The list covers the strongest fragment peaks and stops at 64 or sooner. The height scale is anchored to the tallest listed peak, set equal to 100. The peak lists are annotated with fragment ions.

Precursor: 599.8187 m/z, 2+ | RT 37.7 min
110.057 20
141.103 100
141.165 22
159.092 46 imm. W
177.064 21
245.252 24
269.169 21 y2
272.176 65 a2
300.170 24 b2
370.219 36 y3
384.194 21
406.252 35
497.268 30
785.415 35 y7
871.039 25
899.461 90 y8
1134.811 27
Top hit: IWNSSLQTNK[Label:13C(6)15N(2)] (more likely than not, 80%) / something else (less likely, 20%)

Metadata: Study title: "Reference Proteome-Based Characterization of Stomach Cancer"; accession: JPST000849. The specimen is from Homo sapiens. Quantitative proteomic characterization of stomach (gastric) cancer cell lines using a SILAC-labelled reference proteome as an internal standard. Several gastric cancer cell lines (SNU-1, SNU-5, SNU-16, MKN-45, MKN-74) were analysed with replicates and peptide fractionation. Sample conditions: strain: MKN-45; material: cells; health: stomach cancer; fraction: fraction 7. The protease here was trypsin. Spectra were acquired by HCD fragmentation; the instrument was Q Exactive.